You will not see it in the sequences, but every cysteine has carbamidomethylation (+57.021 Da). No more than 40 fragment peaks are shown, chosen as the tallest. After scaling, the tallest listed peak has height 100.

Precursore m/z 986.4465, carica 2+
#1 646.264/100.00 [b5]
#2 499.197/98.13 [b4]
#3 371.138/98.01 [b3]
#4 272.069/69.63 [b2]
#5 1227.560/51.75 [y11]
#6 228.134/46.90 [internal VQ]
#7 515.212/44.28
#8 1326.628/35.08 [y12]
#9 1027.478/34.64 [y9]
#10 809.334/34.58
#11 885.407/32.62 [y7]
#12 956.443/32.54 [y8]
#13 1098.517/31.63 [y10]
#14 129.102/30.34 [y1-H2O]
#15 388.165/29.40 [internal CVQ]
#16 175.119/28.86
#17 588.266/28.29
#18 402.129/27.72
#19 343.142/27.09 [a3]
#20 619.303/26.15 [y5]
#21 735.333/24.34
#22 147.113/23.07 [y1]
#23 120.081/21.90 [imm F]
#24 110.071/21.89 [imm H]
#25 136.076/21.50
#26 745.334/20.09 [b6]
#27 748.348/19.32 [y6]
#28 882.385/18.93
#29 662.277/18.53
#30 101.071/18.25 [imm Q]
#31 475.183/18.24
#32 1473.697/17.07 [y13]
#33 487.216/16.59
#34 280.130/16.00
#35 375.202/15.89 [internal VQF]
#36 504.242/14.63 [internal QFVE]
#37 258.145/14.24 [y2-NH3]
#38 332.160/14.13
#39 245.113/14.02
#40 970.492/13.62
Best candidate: [-17.0265]-QCVQFVEAAAHESEQQK
Match confidence: secure
Modifications: cyclisation to pyroglutamate on the N-terminus; Precursor error: -0.4 ppm; Matched intensity: 73%; Cleavages seen: 12 of 16; Source protein: Myomegalin (PDE4DIP, Q5VU43); Order not shown by the fragments: Q1-C2, S13-Q16

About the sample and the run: Biological source: Homo sapiens. Recorded for this sample: run type: fraction series; strain: HCCLM3; material: cells; health: hepatocellular carcinoma; method: Q Exactive, data-dependent LC-MS/MS. Fragmentation by HCD.